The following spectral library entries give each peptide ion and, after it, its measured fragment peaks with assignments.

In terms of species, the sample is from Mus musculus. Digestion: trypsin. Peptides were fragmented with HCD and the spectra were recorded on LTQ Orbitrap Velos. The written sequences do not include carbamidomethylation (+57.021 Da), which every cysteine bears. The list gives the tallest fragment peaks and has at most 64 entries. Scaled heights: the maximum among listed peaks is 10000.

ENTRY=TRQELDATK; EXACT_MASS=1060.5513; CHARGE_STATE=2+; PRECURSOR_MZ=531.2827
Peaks
74.061, 3349 = a1; 84.045, 1358 = immonium E-H2O; 84.081, 6917 = immonium K-NH3; 86.097, 8956 = immonium L/I;
101.072, 1273 = immonium Q; 102.055, 2023 = immonium E; 112.088, 778 = immonium R-NH3; 115.087, 760;
127.050, 816; 129.102, 9118 = y1-H2O; 130.086, 6341 = y1-NH3; 131.119, 888;
145.097, 689; 147.113, 8881 = y1; 154.086, 707; 158.093, 1639;
173.130, 983; 175.119, 7555; 187.072, 1124 = internal-DA; 197.128, 691;
199.108, 784; 200.141, 1213; 201.126, 777; 204.134, 1614;
210.026, 891; 213.126, 687; 228.135, 1651; 229.125, 999;
230.151, 1171 = y2-H2O; 240.135, 994; 241.129, 2081 = b2-NH3; 242.150, 4828;
248.160, 3477 = y2; 257.164, 776; 258.156, 1950 = b2; 260.149, 650;
273.158, 980; 274.189, 664; 286.149, 696; 287.142, 644;
288.203, 1028; 301.185, 1026 = y3-H2O; 303.202, 994; 319.199, 2026 = y3;
331.198, 2256; 372.190, 993 = b6^2; 400.211, 695; 418.230, 843;
459.267, 1051; 460.248, 1409; 487.255, 746 = a4; 496.293, 686;
512.301, 1541; 513.297, 2225; 514.294, 1651; 515.257, 2982 = b4;
628.340, 1144 = b5; 632.299, 799; 633.317, 1398; 671.379, 985;
743.368, 10000 = b6; 745.358, 758; 814.403, 2003 = b7; 887.444, 1119
Assignment confidence: 99%

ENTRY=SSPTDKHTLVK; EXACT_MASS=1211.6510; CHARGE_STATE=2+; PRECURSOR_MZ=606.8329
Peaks
84.081, 5244 = immonium K-NH3; 86.096, 2322 = immonium L/I; 92.017, 2952; 101.070, 1100;
102.055, 2664; 110.071, 1302 = immonium H; 129.066, 2847; 129.102, 9111 = y1-H2O;
130.086, 6646 = y1-NH3; 144.047, 1001; 147.076, 6616 = a2; 147.113, 10000 = y1;
154.085, 1157; 160.042, 1777; 171.113, 2172; 175.071, 2581 = b2;
175.118, 4270; 178.053, 1216; 181.097, 1479; 196.064, 941;
199.106, 1774; 210.025, 3181; 215.136, 1071; 228.920, 935;
231.123, 2395; 239.103, 1077; 242.013, 1437; 246.182, 4937 = y2;
248.156, 1641; 249.018, 1014; 288.202, 1503; 296.124, 1304 = internal-PTD-H2O;
314.131, 1976 = internal-PTD; 348.158, 926; 383.220, 1385; 388.204, 1268;
397.219, 995; 405.748, 1171; 418.696, 1105 = b8-H2O^2; 420.745, 1141 = y7^2;
442.230, 1414 = internal-PTDK; 448.286, 1050; 460.313, 1927 = y4; 476.259, 1245;
511.295, 1287 = y9-NH3^2; 519.801, 4810 = y9^2; 542.290, 4375; 543.313, 1138;
561.281, 1199; 562.287, 1425; 563.295, 1538 = y10^2; 583.301, 1443;
597.364, 3071 = y5; 619.315, 1176; 725.475, 1938 = y6; 775.403, 1112;
793.405, 2632; 795.427, 1185; 829.442, 1902; 840.509, 1920 = y7;
874.456, 980; 892.473, 1388; 941.526, 2561 = y8; 1038.577, 1046 = y9
Assignment confidence: 99%

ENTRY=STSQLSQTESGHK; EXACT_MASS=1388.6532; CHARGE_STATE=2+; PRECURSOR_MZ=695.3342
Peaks
101.005, 2043; 101.071, 2674 = immonium Q; 110.071, 5058 = immonium H; 116.071, 2183;
123.989, 1897; 125.984, 2247; 128.982, 4326; 129.102, 4965 = y1-H2O;
130.977, 2331; 142.718, 1496; 147.112, 1534 = y1; 160.043, 2074;
161.092, 2287 = a2; 167.091, 1404; 171.075, 2722 = b2-H2O; 172.996, 2518;
174.004, 6356; 175.118, 4554; 175.999, 3563; 178.057, 1621;
189.086, 5010 = b2; 192.015, 2110; 195.087, 3249; 210.025, 3520;
214.155, 1461; 216.099, 6396; 233.017, 5413; 234.024, 10000;
235.015, 4425; 235.950, 1600; 236.021, 5601; 240.097, 1660;
246.155, 6680; 249.886, 2235; 251.150, 2388; 252.974, 1939;
268.942, 2962; 269.927, 3809; 275.133, 1628; 284.171, 2312 = y2;
300.056, 1404; 317.905, 1645; 349.897, 6974; 359.920, 3525;
361.922, 2038; 365.189, 1671; 366.910, 2587; 386.167, 1688 = b4-H2O;
421.184, 1574; 428.221, 4627 = y4; 436.230, 1904; 509.217, 1793;
515.333, 3452; 597.306, 2876; 658.314, 2993 = y6; 667.278, 1912;
676.345, 1970; 678.307, 1602; 786.380, 1916 = y7; 855.412, 2262;
873.399, 6133 = y8; 874.390, 2527 = y8 iso1; 986.479, 2478 = y9; 987.494, 1588 = y9 iso1
Assignment confidence: 99%

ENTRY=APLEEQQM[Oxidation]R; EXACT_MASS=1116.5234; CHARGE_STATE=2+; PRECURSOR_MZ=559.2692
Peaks
84.081, 1893; 86.097, 3735 = immonium L/I; 101.071, 758 = immonium Q; 110.072, 1127;
115.087, 607; 116.010, 802; 129.102, 2625; 130.087, 963;
133.028, 1699; 136.076, 880; 141.102, 5576 = a2; 147.113, 3635;
154.086, 685; 158.093, 849 = y1-NH3; 167.094, 616; 169.097, 5859 = b2;
171.112, 1194; 175.119, 3328 = y1; 183.148, 5918; 187.145, 1494;
195.085, 752; 199.108, 1575; 200.141, 666; 210.025, 1832;
211.145, 2145; 215.140, 1348; 228.134, 1379; 239.114, 1332;
243.135, 1031; 248.163, 1777; 249.989, 1449; 251.984, 811;
258.149, 1149; 267.994, 753; 282.184, 706 = b3; 314.174, 591;
322.156, 614 = y2; 327.203, 1216; 331.012, 592; 332.171, 1254;
338.984, 1115; 340.182, 1267 = internal-PLE; 340.978, 1675; 341.214, 1449;
345.212, 10000; 365.102, 670; 385.007, 935; 386.215, 594 = y3-CH4SO;
491.747, 1110 = y8-CH4SO^2; 509.270, 803; 509.775, 818; 514.277, 1907 = y4-CH4SO;
523.746, 1056 = y8^2; 541.314, 1030; 578.266, 1190 = y4; 643.315, 3511 = y5-CH4SO;
644.328, 1084 = y5-CH4SO iso1; 707.310, 1332 = y5; 754.340, 924; 772.359, 5605 = y6-CH4SO;
773.347, 1609; 836.346, 1571 = y6; 885.439, 3232 = y7-CH4SO; 949.423, 997 = y7
Assignment confidence: 99%